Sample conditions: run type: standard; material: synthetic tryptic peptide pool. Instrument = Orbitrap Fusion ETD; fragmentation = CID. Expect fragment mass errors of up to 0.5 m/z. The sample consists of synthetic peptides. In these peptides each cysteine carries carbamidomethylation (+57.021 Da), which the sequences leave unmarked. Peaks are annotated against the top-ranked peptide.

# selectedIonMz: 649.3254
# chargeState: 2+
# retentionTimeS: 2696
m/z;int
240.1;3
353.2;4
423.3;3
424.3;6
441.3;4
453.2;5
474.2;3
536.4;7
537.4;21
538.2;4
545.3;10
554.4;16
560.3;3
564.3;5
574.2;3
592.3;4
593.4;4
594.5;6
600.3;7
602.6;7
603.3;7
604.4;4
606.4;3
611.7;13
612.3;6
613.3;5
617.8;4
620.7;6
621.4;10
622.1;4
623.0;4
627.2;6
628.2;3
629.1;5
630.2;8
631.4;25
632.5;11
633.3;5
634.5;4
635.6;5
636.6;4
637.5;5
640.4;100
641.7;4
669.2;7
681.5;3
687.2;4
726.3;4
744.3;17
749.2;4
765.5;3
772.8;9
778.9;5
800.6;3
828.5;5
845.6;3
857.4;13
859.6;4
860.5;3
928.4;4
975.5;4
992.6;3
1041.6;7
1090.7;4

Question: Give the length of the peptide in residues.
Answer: Its length is 12 residues.

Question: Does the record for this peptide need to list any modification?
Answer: None.

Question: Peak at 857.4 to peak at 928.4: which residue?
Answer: Delta = 71.0; match: alanine (A) (residue mass 71.0).

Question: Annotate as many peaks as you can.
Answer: [(640.4, "precursor-H2O²⁺"), (537.4, "b5-NH3"), (744.3, "y7"), (554.4, "b5"), (857.4, "y8"), (545.3, "b10-H2O²⁺"), (600.3, "y5"), (1041.6, "y10"), (536.4, "b5-H2O"), (669.2, "y6-H2O"), (424.3, "b4-NH3"), (594.5, "b6-NH3"), (828.5, "b8-NH3"), (453.2, "y4"), (975.5, "b9-NH3"), (726.3, "y7-H2O"), (593.4, "b6-H2O"), (928.4, "y9"), (538.2, "b5-NH3 13C"), (1090.7, "b10-NH3"), (441.3, "b4"), (353.2, "b3-NH3"), (845.6, "b8"), (423.3, "b4-H2O"), (681.5, "b7-NH3"), (240.1, "b2-NH3"), (992.6, "b9")]

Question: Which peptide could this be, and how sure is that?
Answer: QKLALGSFFDDG [near certain]